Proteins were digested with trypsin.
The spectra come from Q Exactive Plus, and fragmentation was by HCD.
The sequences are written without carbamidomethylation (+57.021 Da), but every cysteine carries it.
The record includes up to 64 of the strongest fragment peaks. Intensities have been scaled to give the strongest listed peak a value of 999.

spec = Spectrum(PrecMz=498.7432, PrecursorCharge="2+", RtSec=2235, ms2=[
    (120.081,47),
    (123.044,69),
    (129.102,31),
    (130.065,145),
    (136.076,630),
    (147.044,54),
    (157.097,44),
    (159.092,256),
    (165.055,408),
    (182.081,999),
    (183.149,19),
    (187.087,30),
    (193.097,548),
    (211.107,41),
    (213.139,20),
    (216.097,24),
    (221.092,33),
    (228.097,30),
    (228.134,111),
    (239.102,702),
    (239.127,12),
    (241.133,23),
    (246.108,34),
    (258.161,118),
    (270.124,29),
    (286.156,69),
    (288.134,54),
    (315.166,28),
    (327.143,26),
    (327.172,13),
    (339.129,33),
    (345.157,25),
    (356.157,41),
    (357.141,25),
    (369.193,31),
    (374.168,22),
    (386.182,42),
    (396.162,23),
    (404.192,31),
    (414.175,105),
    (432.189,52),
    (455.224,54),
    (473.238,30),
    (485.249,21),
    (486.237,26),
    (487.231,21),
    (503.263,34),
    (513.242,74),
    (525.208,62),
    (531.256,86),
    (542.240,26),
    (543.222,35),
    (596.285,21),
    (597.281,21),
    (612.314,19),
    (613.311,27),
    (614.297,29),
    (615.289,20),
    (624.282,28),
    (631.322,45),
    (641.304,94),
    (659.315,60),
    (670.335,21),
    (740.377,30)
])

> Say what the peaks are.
{"y1 +Y": 182.081, "y2 +G": 239.102, "b2 +VQ": 228.134, "b3 +S": 315.166, "b5 +GT": 473.238, "b6 +W": 659.315, "y2-H2O": 221.092, "b2-NH3": 211.107, "b5-H2O": 455.224, "b6-H2O": 641.304, "b7-H2O": 740.377, "a6": 631.322, "VG-CO internal": 129.102, "VG internal": 157.097, "QS internal": 216.097, "SGT-H2O internal": 228.097, "SGT internal": 246.108, "WV-CO internal": 258.161, "TW-H2O internal": 270.124, "WV internal": 286.156, "TW internal": 288.134, "GTW-H2O internal": 327.143, "GTW internal": 345.157, "QSGT internal": 374.168, "SGTW internal": 432.189, "immonium Y": 136.076, "immonium W": 159.092}

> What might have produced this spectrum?
1) VQSGTWVGY [0.99]

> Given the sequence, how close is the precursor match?
m/z (calc) = 498.7429; error = +0.6 ppm.

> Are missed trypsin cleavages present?
Zero missed sites.